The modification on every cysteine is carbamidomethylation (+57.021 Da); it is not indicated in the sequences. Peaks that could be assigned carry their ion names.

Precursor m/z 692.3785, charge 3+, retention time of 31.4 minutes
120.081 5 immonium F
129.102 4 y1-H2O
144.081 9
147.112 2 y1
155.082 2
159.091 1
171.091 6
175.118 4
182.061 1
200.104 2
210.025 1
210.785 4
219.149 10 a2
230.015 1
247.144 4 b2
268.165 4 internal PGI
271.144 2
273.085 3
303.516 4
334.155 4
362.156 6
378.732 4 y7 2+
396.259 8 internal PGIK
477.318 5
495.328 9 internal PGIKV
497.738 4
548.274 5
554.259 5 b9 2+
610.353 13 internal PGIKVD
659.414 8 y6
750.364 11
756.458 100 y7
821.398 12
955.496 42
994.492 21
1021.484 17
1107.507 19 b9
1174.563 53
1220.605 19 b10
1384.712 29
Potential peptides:
#1 FVDVM[Oxidation]KEQNIVPGIKVDK | 90%
Chemical formula: C93H155N23O28S; Calculated mass: 2074.1133 Da; Share of listed intensity explained: 46%; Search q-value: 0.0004; Protein: Fructose-bisphosphate aldolase 1, chloroplastic (ALDCHL, Q42690); Residues: 111-128; Protein's organism: Chlamydomonas reinhardtii; Neutral mass: 2074.114 Da; Residues whose order the peaks leave open: F1-V2, D3-N9, G13-D17

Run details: Sample: Chlamydomonas reinhardtii. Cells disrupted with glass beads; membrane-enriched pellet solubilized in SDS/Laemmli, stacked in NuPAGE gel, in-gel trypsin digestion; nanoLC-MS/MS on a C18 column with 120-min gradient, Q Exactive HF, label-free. The sample: material: cells, membrane-enriched pellet; treatment: control (UV-B blocked); time: 16 h; medium: High Salt Medium. enzyme=trypsin. Instrument = Q Exactive HF.